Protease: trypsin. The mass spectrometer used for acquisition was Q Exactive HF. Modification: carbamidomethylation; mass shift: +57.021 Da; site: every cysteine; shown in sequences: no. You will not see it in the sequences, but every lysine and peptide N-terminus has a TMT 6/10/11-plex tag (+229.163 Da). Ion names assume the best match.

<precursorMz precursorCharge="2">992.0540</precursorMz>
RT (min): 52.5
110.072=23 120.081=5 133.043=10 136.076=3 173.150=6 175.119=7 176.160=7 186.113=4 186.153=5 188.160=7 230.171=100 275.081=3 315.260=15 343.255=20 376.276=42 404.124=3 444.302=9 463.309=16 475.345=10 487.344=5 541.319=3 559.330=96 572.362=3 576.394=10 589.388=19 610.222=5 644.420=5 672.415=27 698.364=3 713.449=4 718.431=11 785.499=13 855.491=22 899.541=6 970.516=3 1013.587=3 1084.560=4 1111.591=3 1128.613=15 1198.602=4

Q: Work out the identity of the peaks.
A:
| m/z | ion |
|---|---|
| 376.28 | y1+ +K |
| 475.35 | y2+ +V |
| 589.39 | y3+ +N |
| 718.43 | y4+ +E |
| 855.49 | y5+ +H |
| 970.52 | y6+ +D |
| 1084.56 | y7+ +N |
| 1198.60 | y8+ +N |
| 343.26 | b1+ +L |
| 444.30 | b2+ +T |
| 559.33 | b3+ +D |
| 672.42 | b4+ +I |
| 785.50 | b5+ +I |
| 899.54 | b6+ +N |
| 1013.59 | b7+ +N |
| 1128.61 | b8+ +D |
| 572.36 | y3-NH3+ |
| 541.32 | b3-H2O+ |
| 1111.59 | b8-NH3+ |
| 315.26 | a1+ |
| 644.42 | a4+ |
| 110.07 | immonium H |
| 230.17 | tag ion |

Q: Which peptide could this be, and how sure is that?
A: LTDIINNDHENVK
Assignment confidence: 99%
Alternatives: nothing close

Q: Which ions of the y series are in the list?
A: y1, y2, y3, y4, y5, y6, y7 and y8.

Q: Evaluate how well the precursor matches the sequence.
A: By calculation the m/z is 992.0492, which means an error of +4.8 ppm.

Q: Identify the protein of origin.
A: Glycerol-3-phosphate dehydrogenase 1-like protein (Gpd1l, Q3ULJ0), residues 52 to 64.

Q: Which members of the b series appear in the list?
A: b1, b2, b3, b4, b5, b6, b7 and b8.